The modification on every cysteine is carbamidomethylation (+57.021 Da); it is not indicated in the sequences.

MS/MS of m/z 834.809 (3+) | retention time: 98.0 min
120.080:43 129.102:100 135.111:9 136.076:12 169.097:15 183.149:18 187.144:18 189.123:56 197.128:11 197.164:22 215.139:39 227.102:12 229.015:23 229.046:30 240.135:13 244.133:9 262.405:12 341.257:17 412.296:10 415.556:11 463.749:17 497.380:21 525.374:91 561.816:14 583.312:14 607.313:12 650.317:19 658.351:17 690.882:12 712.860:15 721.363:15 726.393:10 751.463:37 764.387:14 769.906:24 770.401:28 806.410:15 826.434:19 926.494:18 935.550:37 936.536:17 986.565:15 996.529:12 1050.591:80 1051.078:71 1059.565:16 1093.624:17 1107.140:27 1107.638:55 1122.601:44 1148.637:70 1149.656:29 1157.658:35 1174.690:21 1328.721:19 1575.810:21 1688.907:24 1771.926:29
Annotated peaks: 189.12 (y2), 1328.72 (y12), 341.26 (b3), 412.30 (b4), 525.37 (b5), 751.46 (b7), 935.55 (b9), 1174.69 (b12), 1050.59 (b20++), 1107.14 (b21++), 1157.66 (b22++), 1148.64 (b22-H2O++), 497.38 (a5), 240.14 (int PAA), 1107.64 (b21++ M+1)
Candidates, best first:
1. KVLALPEPSPAAPTLRSELELTLG: high, 90%
Modified residues: none
Elemental formula: C113H192N28O35
Calculated monoisotopic mass: 2501.4105 Da
Explained intensity: 38%
Protein's organism: Homo sapiens
Neutral mass: 2501.405 Da
Residues the ladder does not order: K1-L3, P6-E7, P8-S9, P10-A12, P13-E20, L23-G24

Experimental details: Sample species: Homo sapiens. Sample details: material: frontal cortex; clinical group: Alzheimer's disease. The digestion used Lys-N. Fragmentation: HCD; instrument: Orbitrap Eclipse.